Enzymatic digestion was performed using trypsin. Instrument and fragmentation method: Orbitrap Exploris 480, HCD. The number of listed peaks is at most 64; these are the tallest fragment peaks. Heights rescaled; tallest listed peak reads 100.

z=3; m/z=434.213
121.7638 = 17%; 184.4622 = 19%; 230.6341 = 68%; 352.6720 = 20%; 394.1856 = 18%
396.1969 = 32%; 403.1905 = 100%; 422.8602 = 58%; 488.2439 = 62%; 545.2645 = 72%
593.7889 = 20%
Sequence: NPNGLTEDERR
Est. probability: 0.99
PTMs: none; Elemental formula: C51H85N19O21; Calculated monoisotopic mass: 1299.6167 Da; Matched intensity: 81%; Cleavages seen: 6 of 10; Order taken from the database: G4-L5, E7-D8, E9-R11
Marked peaks: 230.6341 y3 2+; 352.6720 y5 2+; 394.1856 y6-H2O 2+; 396.1969 y10 3+; 403.1905 y6 2+; 488.2439 y8 2+; 545.2645 y9 2+; 593.7889 y10 2+